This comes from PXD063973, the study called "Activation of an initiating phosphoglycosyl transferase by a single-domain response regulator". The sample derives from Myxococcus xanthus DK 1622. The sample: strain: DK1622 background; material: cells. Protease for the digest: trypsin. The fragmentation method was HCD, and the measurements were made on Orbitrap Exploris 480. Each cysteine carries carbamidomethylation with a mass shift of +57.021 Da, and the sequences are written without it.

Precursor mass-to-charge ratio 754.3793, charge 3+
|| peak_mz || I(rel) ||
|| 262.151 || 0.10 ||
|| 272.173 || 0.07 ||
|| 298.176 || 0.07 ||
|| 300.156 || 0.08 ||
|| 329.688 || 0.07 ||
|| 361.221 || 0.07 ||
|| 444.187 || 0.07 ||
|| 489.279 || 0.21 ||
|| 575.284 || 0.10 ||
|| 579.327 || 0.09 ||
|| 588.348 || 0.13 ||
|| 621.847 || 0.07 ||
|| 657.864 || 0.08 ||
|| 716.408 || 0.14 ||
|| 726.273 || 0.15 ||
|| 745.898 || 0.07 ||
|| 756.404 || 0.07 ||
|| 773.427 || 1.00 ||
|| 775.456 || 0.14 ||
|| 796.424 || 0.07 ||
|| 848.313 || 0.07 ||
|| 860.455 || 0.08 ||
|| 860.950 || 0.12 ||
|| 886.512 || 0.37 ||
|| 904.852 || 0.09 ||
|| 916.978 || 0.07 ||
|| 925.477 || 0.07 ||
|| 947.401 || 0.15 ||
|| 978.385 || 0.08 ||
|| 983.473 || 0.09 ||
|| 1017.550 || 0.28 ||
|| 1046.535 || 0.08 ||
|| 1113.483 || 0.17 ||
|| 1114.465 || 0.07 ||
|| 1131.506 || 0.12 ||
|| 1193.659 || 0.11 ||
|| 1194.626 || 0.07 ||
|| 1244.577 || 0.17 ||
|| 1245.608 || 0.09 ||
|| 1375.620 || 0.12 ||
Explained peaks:
y2 262.15
internal PSL 298.18
internal IGE 300.16
y3 361.22
b5-H2O 444.19
y4 489.28
b6 575.28
y5 588.35
y12++ 657.86
y6 716.41
y7-NH3 756.40
y7 773.43
y8 886.51
y9 1017.55
b12-H2O 1113.48
b12 1131.51
b13 1244.58
b14 1375.62
Interpretation: EAGGFIGEADPSLMIGQVQVSR, confident
Mods: none
Monoisotopic mass: 2260.1158 Da
Precursor mass error: +0.1 ppm
Matched intensity: 63%
Residues whose order the peaks leave open: E1-I6, G7-D10, P11-S12, S21-R22